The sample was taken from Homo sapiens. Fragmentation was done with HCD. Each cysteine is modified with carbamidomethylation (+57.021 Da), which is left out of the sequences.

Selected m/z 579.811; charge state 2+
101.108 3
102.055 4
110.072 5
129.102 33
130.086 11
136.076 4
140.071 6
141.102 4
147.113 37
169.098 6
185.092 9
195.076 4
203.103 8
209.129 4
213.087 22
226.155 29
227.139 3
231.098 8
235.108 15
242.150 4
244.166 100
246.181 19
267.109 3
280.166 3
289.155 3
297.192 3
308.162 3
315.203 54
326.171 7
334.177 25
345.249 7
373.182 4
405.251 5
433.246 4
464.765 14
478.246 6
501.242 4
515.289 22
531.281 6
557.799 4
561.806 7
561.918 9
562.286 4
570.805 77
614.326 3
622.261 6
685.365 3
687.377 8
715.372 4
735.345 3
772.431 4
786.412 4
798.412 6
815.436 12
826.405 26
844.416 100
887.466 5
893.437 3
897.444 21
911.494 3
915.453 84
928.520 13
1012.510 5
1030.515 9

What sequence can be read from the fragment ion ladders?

The precursor sits at m/z 579.811 with charge 2+, so the neutral mass is 1157.607 Da.

The y ladder begins at 19.018 (water plus a proton) and is read from the C-terminus:
y1 147.113: +128.095 = K
y2 244.166: +97.053 = P
y3 315.203: +71.037 = A
y5 531.281: +216.078 = a gap (could be D + T, or E + S, in either order)
y6 687.377: +156.096 = R
y7 815.436: +128.059 = Q
y8 928.520: +113.084 = L/I
Subtract the last y ion from the whole peptide (MH+): 230.09 = a gap (could be E + T, or M + V, in either order)

b ions: N-terminus first, starting mass one proton (1.007):
b2 231.098: +230.091 = a gap (could be E + T, or M + V, in either order)
b ion 844.416: +613.318 = a stretch of undetermined residues
b ion 915.453: +71.037 = A
b ion 1012.510: +97.057 = P
Remaining mass between the last b ion and MH+ - H2O: 128.09 = K

Result: [230.091 Da]LQR[216.078 Da]APK, incomplete where a mass is shown. L is written for L/I.

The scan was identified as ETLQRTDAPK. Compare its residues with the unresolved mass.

- ET: calculated 230.090, observed 230.091
- TD: calculated 216.075, observed 216.078
Calculated mass 1157.604 Da; observed 1157.607 Da.

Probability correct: 0.99
Peak annotations: y1 147.113, y2 244.166, y3 315.203, y5 531.281, y6 687.377, y7 815.436, y8 928.520, y8(2+) 464.765, y9(2+) 515.289, b2 231.098, b7 844.416, b8 915.453, b9 1012.510, y1-18 129.102, y1-17 130.086, y2-18 226.155, y2-17 227.139, y3-18 297.192, y7-17 798.412, y8-17 911.494, b2-18 213.087, b3-18 326.171, b7-18 826.405, b8-18 897.444, a1 102.055, a2 203.103, p-18(2+) 570.805, int(AP-28) 141.102, int(AP) 169.098, int(LQ) 242.150, int(RTD) 373.182, int(QRTD) 501.242, imm(K) 101.108